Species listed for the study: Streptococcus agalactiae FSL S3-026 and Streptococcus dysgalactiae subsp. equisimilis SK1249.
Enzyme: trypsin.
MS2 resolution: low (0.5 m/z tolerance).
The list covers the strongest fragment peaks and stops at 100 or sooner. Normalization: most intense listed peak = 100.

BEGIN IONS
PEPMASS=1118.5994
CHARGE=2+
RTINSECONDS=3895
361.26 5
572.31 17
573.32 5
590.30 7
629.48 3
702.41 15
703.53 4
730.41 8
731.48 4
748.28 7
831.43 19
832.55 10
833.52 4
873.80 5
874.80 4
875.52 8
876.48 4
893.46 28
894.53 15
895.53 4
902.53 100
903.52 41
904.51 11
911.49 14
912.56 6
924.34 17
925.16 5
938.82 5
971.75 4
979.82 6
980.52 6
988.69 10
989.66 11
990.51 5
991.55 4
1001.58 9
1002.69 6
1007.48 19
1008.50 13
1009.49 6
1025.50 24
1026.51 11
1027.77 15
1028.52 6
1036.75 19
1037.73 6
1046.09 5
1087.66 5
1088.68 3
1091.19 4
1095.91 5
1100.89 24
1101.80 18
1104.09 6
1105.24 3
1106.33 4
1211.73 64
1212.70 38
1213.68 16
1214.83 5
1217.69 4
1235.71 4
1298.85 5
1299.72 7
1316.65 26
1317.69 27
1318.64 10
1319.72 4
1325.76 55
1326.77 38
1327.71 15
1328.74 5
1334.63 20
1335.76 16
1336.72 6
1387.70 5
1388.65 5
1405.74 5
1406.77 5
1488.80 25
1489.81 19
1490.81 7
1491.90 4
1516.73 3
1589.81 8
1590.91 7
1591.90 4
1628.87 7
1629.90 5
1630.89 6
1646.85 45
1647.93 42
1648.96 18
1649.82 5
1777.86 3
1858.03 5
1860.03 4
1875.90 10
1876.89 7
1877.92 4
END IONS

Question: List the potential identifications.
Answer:
#1 FIETVGTYNPLVAENQVTIK - 0.99

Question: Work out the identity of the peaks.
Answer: 361.26: y3; 572.31: b5-H2O; 590.30: b5; 702.41: y6; 703.53: y6 isotope; 730.41: b7-H2O; 731.48: b7-H2O isotope; 748.28: b7; 831.43: y7; 832.55: y7 isotope; 893.46: b8-H2O; 894.53: b8-H2O isotope; 902.53: y8; 903.52: y8 isotope; 911.49: b8; 912.56: b8 isotope; 924.34: y17++; 988.69: y18++; 1001.58: y9; 1002.69: y9 isotope; 1007.48: b9-H2O; 1025.50: b9; 1026.51: b9 isotope; 1211.73: y11; 1212.70: y11 isotope; 1217.69: b11-H2O; 1235.71: b11; 1316.65: b12-H2O; 1317.69: b12-NH3; 1318.64: b12-NH3 isotope; 1325.76: y12; 1326.77: y12 isotope; 1334.63: b12; 1335.76: b12 isotope; 1387.70: b13-H2O; 1388.65: b13-NH3; 1405.74: b13; 1406.77: b13 isotope; 1488.80: y13; 1489.81: y13 isotope; 1516.73: b14-H2O; 1589.81: y14; 1590.91: y14 isotope; 1628.87: y15-H2O; 1630.89: b15-H2O; 1646.85: y15; 1647.93: y15 isotope; 1858.03: b17-H2O; 1875.90: b17; 1876.89: b17 isotope